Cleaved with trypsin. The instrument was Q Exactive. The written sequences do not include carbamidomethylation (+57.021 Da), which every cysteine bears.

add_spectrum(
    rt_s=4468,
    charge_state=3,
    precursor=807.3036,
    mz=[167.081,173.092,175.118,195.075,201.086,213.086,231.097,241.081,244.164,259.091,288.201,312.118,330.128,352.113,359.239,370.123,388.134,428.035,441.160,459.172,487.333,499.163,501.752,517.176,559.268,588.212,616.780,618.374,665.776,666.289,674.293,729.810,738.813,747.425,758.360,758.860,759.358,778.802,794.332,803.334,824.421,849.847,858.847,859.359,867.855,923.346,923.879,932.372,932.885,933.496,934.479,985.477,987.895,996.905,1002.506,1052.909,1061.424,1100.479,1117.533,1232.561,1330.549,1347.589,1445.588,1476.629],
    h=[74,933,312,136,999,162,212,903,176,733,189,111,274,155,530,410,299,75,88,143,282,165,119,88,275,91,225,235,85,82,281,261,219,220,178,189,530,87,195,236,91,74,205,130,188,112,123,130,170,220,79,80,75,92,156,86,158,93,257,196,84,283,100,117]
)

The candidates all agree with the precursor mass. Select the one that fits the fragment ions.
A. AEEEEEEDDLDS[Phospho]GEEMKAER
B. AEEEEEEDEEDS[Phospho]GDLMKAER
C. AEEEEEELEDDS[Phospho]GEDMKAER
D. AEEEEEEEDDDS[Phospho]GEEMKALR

D - AEEEEEEEDDDS[Phospho]GEEMKALR. Per candidate, the matched b and y ions number 5 for A, 8 for B, 5 for C and 13 for D.

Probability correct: 0.99
Assigned peaks: 173.092: a2, 175.118: y1, 201.086: b2, 231.097: internal EE-CO, 241.081: internal EE-H2O, 259.091: internal EE, 288.201: y2, 312.118: b3-H2O, 330.128: b3, 359.239: y3, 370.123: internal EEE-H2O, 388.134: internal EEE, 441.160: b4-H2O, 459.172: b4, 487.333: y4, 501.752: y9-H3PO4(2+), 517.176: internal EEEE, 559.268: y10-H3PO4(2+), 588.212: b5, 616.780: y11-H3PO4(2+), 618.374: y5, 665.776: y11(2+), 674.293: y12-H3PO4(2+), 738.813: y13-H3PO4(2+), 747.425: y6, 778.802: y13-H2O(2+), 803.334: y14-H3PO4(2+), 867.855: y15-H3PO4(2+), 932.372: y16-H3PO4(2+), 996.905: y17-H3PO4(2+), 1002.506: y9-H3PO4, 1061.424: y18-H3PO4(2+), 1100.479: y9, 1117.533: y10-H3PO4, 1232.561: y11-H3PO4, 1330.549: y11, 1347.589: y12-H3PO4, 1476.629: y13-H3PO4